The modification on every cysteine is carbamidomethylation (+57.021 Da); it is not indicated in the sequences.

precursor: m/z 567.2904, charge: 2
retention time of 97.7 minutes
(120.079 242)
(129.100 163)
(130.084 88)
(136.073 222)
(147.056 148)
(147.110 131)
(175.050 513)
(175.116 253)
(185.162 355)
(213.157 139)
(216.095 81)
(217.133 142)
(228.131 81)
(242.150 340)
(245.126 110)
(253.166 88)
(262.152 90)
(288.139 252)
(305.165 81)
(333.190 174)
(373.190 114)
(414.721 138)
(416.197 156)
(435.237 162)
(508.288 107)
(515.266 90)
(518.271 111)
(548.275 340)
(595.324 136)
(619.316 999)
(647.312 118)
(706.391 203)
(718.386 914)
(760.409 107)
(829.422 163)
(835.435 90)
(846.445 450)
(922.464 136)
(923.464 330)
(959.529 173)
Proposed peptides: {"(+43.01)-MLQVASQASR": "99%"}
Modifications: carbamylation on the N-terminus
Molecular formula: C45H80N16O16S
Monoisotopic mass: 1132.5659 Da
Error: +0.3 ppm
Bond coverage: 7 of 9
Protein's organism: Homo sapiens
Precursor neutral mass: 1132.566 Da
Residues the ladder does not order: S6-Q7, S9-R10
Fragment assignments:
y2 262.152
y3 333.190
y5 548.275
y6 619.316
y7 718.386
y8 846.445
y9 959.529
b2 288.139
b3 416.197
b4 515.266
y2-NH3 245.126
y8-NH3 829.422
y8-H2O++ 414.721
internal LQ 242.150

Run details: Sample from Homo sapiens. Conditions of this sample: run type: fraction series; strain: HEK293; material: cells; dose: 250 µg peptide; fraction: 05. Cleaved with trypsin. The method of fragmentation was HCD.